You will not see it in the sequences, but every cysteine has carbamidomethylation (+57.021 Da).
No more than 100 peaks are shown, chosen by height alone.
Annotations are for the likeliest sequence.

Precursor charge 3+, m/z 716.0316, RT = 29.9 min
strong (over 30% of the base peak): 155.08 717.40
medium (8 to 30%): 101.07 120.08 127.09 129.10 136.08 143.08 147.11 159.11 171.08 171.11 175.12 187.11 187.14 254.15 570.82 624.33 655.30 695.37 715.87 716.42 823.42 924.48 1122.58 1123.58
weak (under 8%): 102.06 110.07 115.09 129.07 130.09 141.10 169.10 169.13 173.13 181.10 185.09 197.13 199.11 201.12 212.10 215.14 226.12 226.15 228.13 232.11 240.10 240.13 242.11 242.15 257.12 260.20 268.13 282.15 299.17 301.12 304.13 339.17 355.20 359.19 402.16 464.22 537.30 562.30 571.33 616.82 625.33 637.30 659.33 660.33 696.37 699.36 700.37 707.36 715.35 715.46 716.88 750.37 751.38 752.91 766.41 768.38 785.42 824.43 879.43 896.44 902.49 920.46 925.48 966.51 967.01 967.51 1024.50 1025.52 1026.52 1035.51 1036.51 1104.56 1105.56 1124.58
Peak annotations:
147.11: y1
260.20: y2
537.30: y5
624.33: y6
695.37: y7
766.41: y8
823.42: y9
924.48: y10
1025.52: y11
1122.58: y12
155.08: b2
254.15: b3
355.20: b4
655.30: b7
768.38: b8
896.44: b9
1024.50: b10
129.10: y1-H2O
130.09: y1-NH3
1104.56: y12-H2O
1105.56: y12-NH3
616.82: y13-H2O 2+
637.30: b7-H2O
750.37: b8-H2O
127.09: a2
226.15: a3
299.17: int. GQL
301.12: int. N[Deamidated]GQ
402.16: int. TN[Deamidated]GQ
101.07: immonium Q
136.08: immonium Y
625.33: y6 iso1
696.37: y7 iso1
751.38: b8-H2O iso1
824.43: y9 iso1
925.48: y10 iso1
1026.52: y11 iso1
1123.58: y12 iso1
1124.58: y12 iso2
Peptide candidates:
#1 GPVTN[Deamidated]GQLQQPTTGAASGGYIK [moderate, 80%]
#2 GPVTNGQ[Deamidated]LQQPTTGAASGGYIK [very weak, 15%]
Protein: Synaptosomal-associated protein 23 (SNAP23, O00161)
Residues: 120-141
Organism: Homo sapiens

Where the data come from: Sample source (organism): Homo sapiens. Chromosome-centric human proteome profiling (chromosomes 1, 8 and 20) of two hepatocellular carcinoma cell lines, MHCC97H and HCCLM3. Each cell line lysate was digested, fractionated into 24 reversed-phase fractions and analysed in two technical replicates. Sample conditions: run type: fraction series; strain: MHCC97H; material: cells; health: hepatocellular carcinoma; method: Q Exactive, data-dependent LC-MS/MS. Fragmentation was carried out by HCD.